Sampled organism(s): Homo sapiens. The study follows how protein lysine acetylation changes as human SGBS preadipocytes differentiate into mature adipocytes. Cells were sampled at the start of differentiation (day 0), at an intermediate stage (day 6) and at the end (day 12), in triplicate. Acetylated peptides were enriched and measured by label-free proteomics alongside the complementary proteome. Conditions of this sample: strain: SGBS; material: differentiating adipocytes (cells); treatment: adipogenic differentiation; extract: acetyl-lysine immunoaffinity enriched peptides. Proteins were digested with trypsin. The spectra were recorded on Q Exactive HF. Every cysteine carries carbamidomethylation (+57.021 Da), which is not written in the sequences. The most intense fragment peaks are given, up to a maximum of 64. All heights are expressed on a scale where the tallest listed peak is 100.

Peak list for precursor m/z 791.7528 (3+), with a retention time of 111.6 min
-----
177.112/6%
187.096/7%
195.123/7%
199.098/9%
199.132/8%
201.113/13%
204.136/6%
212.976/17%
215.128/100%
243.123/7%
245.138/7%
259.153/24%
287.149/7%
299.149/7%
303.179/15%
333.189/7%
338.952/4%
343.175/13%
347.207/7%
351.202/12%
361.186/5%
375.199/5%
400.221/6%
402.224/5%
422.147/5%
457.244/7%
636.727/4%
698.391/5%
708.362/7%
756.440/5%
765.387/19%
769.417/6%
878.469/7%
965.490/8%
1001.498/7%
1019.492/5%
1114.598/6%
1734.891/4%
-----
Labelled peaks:
- y_2, 204.136
- y_3-H2O, 333.189
- y_3, 351.202
- b_5, 400.221
- b_6, 457.244
- b_8, 698.391
- y_7, 708.362
- y_8, 765.387
- b_9, 769.417
- y_9, 878.469
- y_10, 965.490
- b_11-H2O, 1001.498
- b_12-H2O, 1114.598
Best candidate: VTGAAGQIAYSLLYSIGNGSVFGK (confidence 0.90)
Monoisotopic mass: 2372.2376 Da
Mass error: -0.4 ppm
Backbone bonds with an ion: 10 of 23
Specificity: one end was not made by the enzyme
Residues whose order the peaks leave open: V1-A5, Q7-I8, Y10-Y14, N18-V21, G23-K24